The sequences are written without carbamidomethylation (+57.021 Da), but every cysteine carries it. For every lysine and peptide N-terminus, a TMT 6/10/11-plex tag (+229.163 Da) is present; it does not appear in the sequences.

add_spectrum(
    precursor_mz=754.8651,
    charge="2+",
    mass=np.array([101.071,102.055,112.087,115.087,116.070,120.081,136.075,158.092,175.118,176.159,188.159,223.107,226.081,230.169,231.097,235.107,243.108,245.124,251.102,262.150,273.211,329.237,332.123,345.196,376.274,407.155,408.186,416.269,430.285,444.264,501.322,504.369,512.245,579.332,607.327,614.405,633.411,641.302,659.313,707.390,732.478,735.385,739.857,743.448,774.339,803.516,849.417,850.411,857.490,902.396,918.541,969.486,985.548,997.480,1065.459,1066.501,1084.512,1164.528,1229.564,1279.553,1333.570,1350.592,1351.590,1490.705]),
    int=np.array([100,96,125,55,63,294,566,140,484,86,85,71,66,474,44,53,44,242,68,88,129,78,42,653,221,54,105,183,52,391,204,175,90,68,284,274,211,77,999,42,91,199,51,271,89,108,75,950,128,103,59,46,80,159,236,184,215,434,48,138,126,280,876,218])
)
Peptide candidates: {"DVYQDFSYSR": 0.99}
Mods: only the fixed ones | Chemical formula: C65[13C]4H98N15[15N]O22 | Mass error: +0.7 ppm | Intensity explained: 65% | Bond coverage: 9 of 9 | Precursor neutral mass: 1507.716 Da
Interpreted peaks: 659.313 y5+, 850.411 b5+, 345.196 b1+, 136.075 imm(Y), 175.118 y1+, 230.169 tag ion, 1164.528 y9+, 444.264 b2+, 120.081 imm(F), 607.327 b3+, 245.124 y2-NH3+, 1065.459 y8+, 1084.512 b7+, 735.385 b4+, 1066.501 b7-H2O+, 416.269 a2+, 997.480 b6+, 158.092 y1-NH3+, 112.087 imm(R-NH3), 408.186 y3-NH3+, 902.396 y7+, 101.071 imm(Q), 512.245 y4+, 774.339 y6+, 262.150 y2+, 641.302 y5-H2O+, 223.107 int(SY-CO), 251.102 int(SY), 579.332 a3+, 407.155 int(YQD), 235.107 int(FS), 1229.564 b8-H2O+, 969.486 a6+, 707.390 a4+

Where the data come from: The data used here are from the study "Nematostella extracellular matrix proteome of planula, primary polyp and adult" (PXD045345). Sampled organism(s): Nematostella vectensis. Experimental condition: material: decellularized mesoglea (extracellular matrix). The digest was prepared with trypsin. Spectra from Q Exactive.